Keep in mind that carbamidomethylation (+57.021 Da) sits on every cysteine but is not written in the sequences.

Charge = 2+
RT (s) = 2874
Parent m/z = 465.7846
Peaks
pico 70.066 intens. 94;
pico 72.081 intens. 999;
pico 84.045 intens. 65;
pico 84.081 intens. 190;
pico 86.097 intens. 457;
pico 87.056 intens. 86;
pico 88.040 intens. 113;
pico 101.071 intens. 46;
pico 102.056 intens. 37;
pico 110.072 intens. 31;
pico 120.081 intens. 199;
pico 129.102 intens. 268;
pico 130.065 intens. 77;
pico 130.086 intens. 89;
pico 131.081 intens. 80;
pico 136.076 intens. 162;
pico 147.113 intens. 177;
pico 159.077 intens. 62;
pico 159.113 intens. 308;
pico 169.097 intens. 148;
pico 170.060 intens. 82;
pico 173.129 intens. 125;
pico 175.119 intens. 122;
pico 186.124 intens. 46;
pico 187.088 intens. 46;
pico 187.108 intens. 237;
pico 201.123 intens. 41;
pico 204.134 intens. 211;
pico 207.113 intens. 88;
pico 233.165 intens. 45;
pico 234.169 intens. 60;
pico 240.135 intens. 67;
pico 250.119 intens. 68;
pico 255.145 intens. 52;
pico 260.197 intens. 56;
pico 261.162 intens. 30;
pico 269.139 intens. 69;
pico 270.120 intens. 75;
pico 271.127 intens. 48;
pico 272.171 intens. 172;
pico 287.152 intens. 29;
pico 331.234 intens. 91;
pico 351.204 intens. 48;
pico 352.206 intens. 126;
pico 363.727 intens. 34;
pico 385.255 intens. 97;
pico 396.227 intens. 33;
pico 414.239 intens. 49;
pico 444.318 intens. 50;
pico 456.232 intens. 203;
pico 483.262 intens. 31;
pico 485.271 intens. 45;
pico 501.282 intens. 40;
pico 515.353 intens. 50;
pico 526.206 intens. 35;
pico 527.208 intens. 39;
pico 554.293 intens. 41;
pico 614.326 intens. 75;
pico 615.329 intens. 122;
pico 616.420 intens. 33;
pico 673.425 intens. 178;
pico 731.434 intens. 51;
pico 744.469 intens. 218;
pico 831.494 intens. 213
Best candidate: VSAGTALALK
How sure: 0.99
Modified residues: none; Calculated mass: 929.5546 Da; Precursor error: +0.1 ppm; Bonds covered: 8 of 9; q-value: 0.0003; Protein match: RagB/SusD domain protein (PBR_1733, D8DW12); Location: 210-219; Protein's organism: Segatella baroniae; Observed mass: 929.555 Da; Order not fixed by the main ion series: G4-T5
Ion assignments: {"72.08": "immonium V", "86.10": "immonium L/I", "159.11": "a2", "129.10": "y1-18", "187.11": "b2", "831.49": "y9", "84.08": "immonium K-17", "673.43": "y7", "147.11": "y1", "169.10": "b2-18", "331.23": "y3", "130.09": "y1-17", "131.08": "SA-28 internal", "240.14": "b3-18", "159.08": "SA internal", "260.20": "y2", "444.32": "y4", "515.35": "y5", "363.73": "y8-18^2"}

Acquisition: Derived from Segatella baroniae B14. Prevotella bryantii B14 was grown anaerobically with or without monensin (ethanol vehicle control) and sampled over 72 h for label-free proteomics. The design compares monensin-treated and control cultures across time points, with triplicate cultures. The sample: strain: B14; material: cells; medium: M2-B. Proteolytic enzyme: trypsin. The fragmentation method was HCD, and the measurements were made on Q Exactive HF.